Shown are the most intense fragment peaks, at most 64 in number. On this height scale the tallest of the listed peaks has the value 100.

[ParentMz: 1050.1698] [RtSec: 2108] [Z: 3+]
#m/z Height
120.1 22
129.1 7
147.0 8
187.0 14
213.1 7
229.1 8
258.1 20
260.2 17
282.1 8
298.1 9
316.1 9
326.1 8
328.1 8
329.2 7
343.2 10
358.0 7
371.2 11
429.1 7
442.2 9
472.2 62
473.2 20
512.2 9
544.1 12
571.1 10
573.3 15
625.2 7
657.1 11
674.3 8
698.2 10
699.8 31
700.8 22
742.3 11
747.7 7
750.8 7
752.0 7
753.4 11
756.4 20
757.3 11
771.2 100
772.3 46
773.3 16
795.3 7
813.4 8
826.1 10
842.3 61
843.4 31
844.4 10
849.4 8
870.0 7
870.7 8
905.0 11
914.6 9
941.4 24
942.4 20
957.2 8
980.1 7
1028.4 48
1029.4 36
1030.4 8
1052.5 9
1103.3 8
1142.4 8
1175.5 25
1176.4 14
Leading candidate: GEAIAMQSHC(+57.02)PTDIIDSFFSVAPTTPDLK
Match confidence: high
Monoisotopic mass: 3147.4893 Da
Precursor error: -0.5 ppm
Intensity explained: 66%
Bond coverage: 16 of 28
Source protein: RE52507p (Incenp, Q8IGP7)
Residues: 722-750
Observed mass: 3147.488 Da
Order not shown by the fragments: G1-E2, M6-D13, I15-D16, S17-F18, P26-D27
Labelled peaks:
  771.2 y7+
  472.2 y4+
  842.3 y8+
  1028.4 y10+
  772.3 y7+ M+1
  1029.4 y10+ M+1
  699.8 b13++
  843.4 y8+ M+1
  1175.5 y11+
  941.4 y9+
  120.1 Imm-F
  258.1 b3+
  473.2 y4+ M+1
  756.4 b14++
  260.2 y2+
  573.3 y5+ or b6+
  1176.4 y11+ M+1
  187.0 b2+
  905.0 b17-H2O++
  753.4 y7-H2O+
  371.2 b4+
  442.2 b5+
  674.3 y6+
  147.0 y1+
  870.7 b16++
  358.0 y3-NH3+
  129.1 y1-H2O+

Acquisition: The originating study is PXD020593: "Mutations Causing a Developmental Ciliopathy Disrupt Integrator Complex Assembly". The study's record names Drosophila melanogaster and Homo sapiens. Recorded for this sample: strain: S2. enzyme=trypsin. The mass spectrometer was Orbitrap Fusion. The fragment scans are low resolution (about ±0.5 m/z).